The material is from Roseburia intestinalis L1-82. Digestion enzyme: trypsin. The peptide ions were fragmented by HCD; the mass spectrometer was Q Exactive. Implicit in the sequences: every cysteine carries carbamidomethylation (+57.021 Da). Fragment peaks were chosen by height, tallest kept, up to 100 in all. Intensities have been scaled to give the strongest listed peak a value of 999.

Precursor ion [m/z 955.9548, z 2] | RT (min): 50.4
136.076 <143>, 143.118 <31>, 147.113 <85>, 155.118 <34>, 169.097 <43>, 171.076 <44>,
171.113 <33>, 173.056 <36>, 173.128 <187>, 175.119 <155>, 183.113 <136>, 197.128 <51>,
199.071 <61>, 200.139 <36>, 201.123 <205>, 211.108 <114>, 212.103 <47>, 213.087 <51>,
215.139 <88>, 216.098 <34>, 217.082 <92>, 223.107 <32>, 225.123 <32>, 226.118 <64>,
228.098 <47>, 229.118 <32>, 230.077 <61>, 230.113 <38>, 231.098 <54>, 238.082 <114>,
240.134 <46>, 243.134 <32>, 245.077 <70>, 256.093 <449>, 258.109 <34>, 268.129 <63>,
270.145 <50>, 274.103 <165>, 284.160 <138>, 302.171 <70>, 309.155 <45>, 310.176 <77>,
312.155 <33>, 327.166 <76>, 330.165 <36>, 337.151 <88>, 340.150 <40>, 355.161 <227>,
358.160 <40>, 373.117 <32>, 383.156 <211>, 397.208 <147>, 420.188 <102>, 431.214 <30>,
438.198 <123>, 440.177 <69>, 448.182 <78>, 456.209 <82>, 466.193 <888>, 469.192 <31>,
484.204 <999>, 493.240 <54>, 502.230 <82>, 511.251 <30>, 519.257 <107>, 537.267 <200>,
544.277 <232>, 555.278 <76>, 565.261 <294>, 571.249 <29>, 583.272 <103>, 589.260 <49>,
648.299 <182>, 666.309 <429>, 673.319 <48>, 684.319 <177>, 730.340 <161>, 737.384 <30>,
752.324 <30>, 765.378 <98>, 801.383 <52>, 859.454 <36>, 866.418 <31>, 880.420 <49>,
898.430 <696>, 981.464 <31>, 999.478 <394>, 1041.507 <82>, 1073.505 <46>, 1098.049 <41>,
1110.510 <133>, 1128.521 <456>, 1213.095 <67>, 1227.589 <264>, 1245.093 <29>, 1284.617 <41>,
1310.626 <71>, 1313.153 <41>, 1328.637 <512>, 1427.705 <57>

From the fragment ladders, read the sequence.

Precursor m/z 955.9548 at 2+ works out to 1909.895 Da neutral mass.

y series, reading in from the C-terminus, initial value water plus a proton (19.018):
y1 147.113: +128.095 = K
y2 310.176: +163.063 = Y
y3 397.208: +87.032 = S
y4 544.277: +147.069 = F
y5 673.319: +129.042 = E
y6 730.340: +57.021 = G
y7 801.383: +71.043 = A
y8 898.430: +97.047 = P
y9 999.478: +101.048 = T
y10 1128.521: +129.043 = E
y11 1227.589: +99.068 = V
y12 1328.637: +101.048 = T
y13 1427.705: +99.068 = V
From the final y ion to the full peptide (MH+): 483.20 = residues not identified by this step

Starting from a proton (1.007), the b series reads from the N-terminus:
b? 211.108: +210.101 = residues not identified by this step
b? 268.129: +57.021 = G
b? 383.156: +115.027 = D
b? 484.204: +101.048 = T
b? 583.272: +99.068 = V
b? 684.319: +101.047 = T

Together the steps give <gap 210.101>GDTVTVETPAGEFSYK, with each open stretch written as its mass.

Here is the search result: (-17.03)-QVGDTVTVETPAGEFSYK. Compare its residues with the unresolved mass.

210.101 = (-17.03)-QV (calculated 210.100)
The whole peptide comes to 1909.895 Da, against 1909.895 measured.

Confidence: 0.99
Annotation:
* 484.204 = b5
* 466.193 = b5-H2O
* 898.430 = y8
* 1328.637 = y12
* 1128.521 = y10
* 256.093 = internal-GDT-H2O
* 666.309 = b7-H2O
* 999.478 = y9
* 565.261 = b6-H2O
* 1227.589 = y11
* 544.277 = y4
* 355.161 = a4
* 383.156 = b4
* 201.123 = internal-TV
* 173.128 = internal-TV-CO
* 684.319 = b7
* 274.103 = internal-GDT
* 730.340 = y6
* 397.208 = y3
* 136.076 = imm Y
* 284.160 = internal-TVT-H2O
* 183.113 = a2
* 211.108 = b2
* 583.272 = b6
* 765.378 = b8-H2O
* 217.082 = internal-DT
* 147.113 = y1
* 502.230 = internal-PAGEF
* 456.209 = a5
* 310.176 = y2
* 327.166 = internal-TPAG
* 555.278 = a6
* 1310.626 = y12-H2O
* 302.171 = internal-TVT
* 226.118 = internal-PAG
* 268.129 = b3
* 199.071 = internal-DT-H2O
* 1427.705 = y13
* 231.098 = internal-ET
* 801.383 = y7
* 213.087 = internal-ET-H2O
* 270.145 = internal-TPA
* 589.260 = internal-PAGEFS
* 880.420 = y8-H2O
* 673.319 = y5
* 240.134 = a3
* 169.097 = internal-PA
* 173.056 = internal-GD
* 330.165 = internal-TVE
* 258.109 = internal-AGE
* 312.155 = internal-TVE-H2O
* 229.118 = internal-VE
* 981.464 = y9-H2O
* 431.214 = internal-TVET